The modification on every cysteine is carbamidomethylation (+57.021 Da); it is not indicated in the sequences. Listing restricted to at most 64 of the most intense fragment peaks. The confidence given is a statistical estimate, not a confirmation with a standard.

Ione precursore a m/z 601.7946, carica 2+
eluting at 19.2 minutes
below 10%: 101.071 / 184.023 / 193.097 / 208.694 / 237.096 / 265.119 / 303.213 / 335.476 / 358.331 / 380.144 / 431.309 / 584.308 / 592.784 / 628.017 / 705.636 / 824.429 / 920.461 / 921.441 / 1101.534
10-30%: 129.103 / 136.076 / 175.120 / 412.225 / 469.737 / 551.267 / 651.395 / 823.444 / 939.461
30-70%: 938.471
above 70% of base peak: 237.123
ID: TYDGDGYKKR - 0.99
Mods: none
Elemental formula: C52H79N15O18
Theoretical neutral mass: 1201.5728 Da
Mass error: +1.6 ppm
Share of listed intensity explained: 84%
Cleavages seen: 7 of 9
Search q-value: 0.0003
Protein: Diphosphoinositol polyphosphate phosphohydrolase 1 (NUDT3, O95989)
Measured neutral mass: 1201.575 Da
Residues whose order the peaks leave open: G4-D5, G6-Y7
Interpreted peaks: 136.076 imm. Y, 175.120 y_1, 237.123 a_2, 265.119 b_2, 303.213 y_2, 380.144 b_3, 412.225 y_7 2+, 431.309 y_3, 469.737 y_8 2+, 551.267 y_9 2+, 592.784 p-H2O 2+, 651.395 y_5, 823.444 y_7, 920.461 y_8-H2O, 921.441 y_8-NH3, 938.471 y_8, 1101.534 y_9

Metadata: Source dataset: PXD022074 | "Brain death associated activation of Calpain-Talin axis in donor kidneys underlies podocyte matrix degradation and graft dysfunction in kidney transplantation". organism=Homo sapiens. The sample: run type: fraction series; material: kidney cortex biopsy, pooled; fraction: gel slice 20. The proteins had been digested by trypsin. Acquired on Q Exactive HF.